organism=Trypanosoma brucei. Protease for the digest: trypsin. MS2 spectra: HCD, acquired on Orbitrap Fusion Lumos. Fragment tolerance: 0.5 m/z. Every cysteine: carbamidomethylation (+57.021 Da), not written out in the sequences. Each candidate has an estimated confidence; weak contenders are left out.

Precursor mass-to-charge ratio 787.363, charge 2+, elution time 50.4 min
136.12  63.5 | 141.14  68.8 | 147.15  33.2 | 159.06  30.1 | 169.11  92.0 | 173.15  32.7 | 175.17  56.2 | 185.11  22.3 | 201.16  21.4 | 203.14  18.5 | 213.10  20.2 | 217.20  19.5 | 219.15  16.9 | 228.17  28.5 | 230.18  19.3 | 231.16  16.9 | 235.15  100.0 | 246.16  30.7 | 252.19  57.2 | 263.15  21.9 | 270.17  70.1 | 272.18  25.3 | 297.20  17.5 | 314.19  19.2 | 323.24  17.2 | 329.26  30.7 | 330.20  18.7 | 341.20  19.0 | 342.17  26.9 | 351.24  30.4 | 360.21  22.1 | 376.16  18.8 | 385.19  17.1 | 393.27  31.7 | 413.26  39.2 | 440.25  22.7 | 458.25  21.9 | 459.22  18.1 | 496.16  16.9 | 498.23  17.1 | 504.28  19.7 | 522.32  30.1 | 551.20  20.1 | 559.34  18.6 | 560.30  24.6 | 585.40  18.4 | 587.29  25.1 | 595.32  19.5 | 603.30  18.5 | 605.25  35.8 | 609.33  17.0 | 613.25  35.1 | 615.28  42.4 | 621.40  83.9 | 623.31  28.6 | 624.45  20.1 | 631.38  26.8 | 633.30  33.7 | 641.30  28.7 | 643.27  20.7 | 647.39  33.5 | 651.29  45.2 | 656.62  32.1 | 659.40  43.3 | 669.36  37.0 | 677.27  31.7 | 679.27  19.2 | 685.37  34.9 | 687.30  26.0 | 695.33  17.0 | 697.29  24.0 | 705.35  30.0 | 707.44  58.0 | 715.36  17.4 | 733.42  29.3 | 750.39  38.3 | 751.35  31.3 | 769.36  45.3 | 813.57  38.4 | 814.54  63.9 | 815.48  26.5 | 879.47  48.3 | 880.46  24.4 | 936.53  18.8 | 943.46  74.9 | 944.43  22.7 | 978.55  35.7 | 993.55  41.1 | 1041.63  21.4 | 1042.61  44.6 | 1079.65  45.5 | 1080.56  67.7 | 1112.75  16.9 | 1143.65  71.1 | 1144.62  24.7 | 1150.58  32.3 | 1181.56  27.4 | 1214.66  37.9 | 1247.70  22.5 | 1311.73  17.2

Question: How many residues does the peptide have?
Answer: Number of residues: 13.

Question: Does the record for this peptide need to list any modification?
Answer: Yes. To be listed: oxidation on M11.

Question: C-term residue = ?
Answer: That is lysine (K).

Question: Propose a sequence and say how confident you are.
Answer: DFPATVEEYEM[Oxidation]VK
Estimated confidence: 99%

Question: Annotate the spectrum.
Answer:
imm(Y)	136.12
y1	147.15
a2	235.15
y2	246.16
b2	263.15
b3-H2O	342.17
b3	360.21
y3	393.27
b4-H2O	413.26
a5 or y4-H2O	504.28
y4	522.32
b6	631.38
y11^2	656.62
y5	685.37
y6	814.54
y6 isotope	815.48
y7	943.46
y7 isotope	944.43
y8	1042.61
y9	1143.65
y9 isotope	1144.62
b10	1181.56
y10	1214.66
y11	1311.73

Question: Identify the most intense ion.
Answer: The identity of the m/z 235.15 peak is a2: the first 2 residues (DF), charge 1+, minus CO.

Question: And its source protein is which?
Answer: Large ribosomal subunit protein uL15/eL18 domain-containing protein (Tb05.6E7.1030, Q57U68), residues 328 to 340.